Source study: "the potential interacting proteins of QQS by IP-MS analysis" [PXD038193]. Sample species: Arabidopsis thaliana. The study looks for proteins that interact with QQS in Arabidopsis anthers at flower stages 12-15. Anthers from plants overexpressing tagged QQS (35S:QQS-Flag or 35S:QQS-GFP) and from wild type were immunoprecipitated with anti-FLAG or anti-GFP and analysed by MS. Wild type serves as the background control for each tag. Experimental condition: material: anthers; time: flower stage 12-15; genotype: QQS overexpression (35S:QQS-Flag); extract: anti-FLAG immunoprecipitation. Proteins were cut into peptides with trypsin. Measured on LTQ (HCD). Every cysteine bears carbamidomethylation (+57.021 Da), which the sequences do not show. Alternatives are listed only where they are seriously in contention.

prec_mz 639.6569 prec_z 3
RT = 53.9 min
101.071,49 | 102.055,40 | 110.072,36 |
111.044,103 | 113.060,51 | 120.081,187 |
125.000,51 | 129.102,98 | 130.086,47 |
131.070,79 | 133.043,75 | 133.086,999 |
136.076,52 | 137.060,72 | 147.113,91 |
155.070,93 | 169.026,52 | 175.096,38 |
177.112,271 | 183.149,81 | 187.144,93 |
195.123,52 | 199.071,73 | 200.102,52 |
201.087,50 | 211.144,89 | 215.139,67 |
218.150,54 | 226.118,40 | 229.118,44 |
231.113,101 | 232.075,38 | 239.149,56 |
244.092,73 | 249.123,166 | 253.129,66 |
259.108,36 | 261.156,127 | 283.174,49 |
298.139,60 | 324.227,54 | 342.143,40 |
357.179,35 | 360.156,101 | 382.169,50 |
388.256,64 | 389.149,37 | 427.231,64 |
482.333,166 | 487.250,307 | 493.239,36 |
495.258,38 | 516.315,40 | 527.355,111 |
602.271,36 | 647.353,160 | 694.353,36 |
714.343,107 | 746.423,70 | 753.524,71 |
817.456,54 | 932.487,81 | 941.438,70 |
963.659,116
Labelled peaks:
y1 +K	147.113
y2 +A	218.150
y4 +GL	388.256
y5 +Q	516.315
y6 +M	647.353
y7 +V	746.423
y8 +A	817.456
y9 +D	932.487
b2 +EA	201.087
y1-H2O	129.102
y1-NH3	130.086
b4-H2O	382.169
b5-H2O	495.258
b7-H2O	694.353
a1	102.055
imm Q	101.071
imm C(cam)	133.043
Possible peptides:
- EAAQLQACLDAVMQGLAK [90%]
Molecular formula: C80H137N23O27S2
Calculated monoisotopic mass: 1915.9496 Da
Precursor mass error: -0.4 ppm
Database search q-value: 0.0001
Observed mass: 1915.949 Da
Residues whose order the peaks leave open: E1-A2, A3-L9, G15-L16